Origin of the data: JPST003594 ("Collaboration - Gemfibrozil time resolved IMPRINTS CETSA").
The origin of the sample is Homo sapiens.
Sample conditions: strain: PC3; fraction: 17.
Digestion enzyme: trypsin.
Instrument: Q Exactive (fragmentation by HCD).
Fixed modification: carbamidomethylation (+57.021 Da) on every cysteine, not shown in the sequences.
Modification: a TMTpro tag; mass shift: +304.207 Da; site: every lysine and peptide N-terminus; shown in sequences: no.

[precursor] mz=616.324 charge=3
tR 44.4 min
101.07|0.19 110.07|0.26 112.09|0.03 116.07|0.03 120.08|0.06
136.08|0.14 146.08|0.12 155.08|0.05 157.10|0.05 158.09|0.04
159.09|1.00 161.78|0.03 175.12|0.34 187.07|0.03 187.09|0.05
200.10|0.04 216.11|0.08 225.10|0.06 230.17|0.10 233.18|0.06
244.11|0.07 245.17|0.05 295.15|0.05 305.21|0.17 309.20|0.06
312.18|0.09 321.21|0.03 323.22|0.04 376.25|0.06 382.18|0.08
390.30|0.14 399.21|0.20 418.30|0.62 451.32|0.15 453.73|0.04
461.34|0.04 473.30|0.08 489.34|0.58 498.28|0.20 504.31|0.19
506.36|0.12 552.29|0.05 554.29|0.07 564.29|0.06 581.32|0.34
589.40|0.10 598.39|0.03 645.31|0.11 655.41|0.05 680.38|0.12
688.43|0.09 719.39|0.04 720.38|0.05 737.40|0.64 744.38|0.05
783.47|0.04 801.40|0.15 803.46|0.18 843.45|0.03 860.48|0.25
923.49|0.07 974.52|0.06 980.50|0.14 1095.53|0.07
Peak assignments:
175.12 → y1 +R
312.18 → y2 +H
399.21 → y3 +S
498.28 → y4 +V
645.31 → y5 +M[+15.9949]
744.38 → y6 +V
801.40 → y7 +G
418.30 → b1 +L
489.34 → b2 +A
688.43 → b4 +QA
803.46 → b5 +N[+0.9840]
860.48 → b6 +G
158.09 → y1-NH3
295.15 → y2-NH3
382.18 → y3-NH3
581.32 → y5-CH4SO
680.38 → y6-CH4SO
737.40 → y7-CH4SO
923.49 → y8-CH4SO
980.50 → y9-CH4SO
1095.53 → y10-CH4SO
843.45 → b6-NH3
390.30 → a1
461.34 → a2
589.40 → a3
157.10 → int(GV)
187.07 → int(AN[+0.9840])
200.10 → int(AQ)
216.11 → int(GW-CO)
225.10 → int(SH)
244.11 → int(GW)
101.07 → imm(Q)
110.07 → imm(H)
112.09 → imm(R-NH3)
159.09 → imm(W)
305.21 → intact tag
Shortlist:
1. LAQAN[+0.9840]GWGVM[+15.9949]VSHR (firm)
Chemical formula: C74[13C]7H128N22[15N]2O23S
Calculated monoisotopic mass: 1845.9480 Da
Explained intensity: 78%
Taxon: Homo sapiens
Precursor neutral mass: 1845.950 Da
Stretches of unproven order: Q3-A4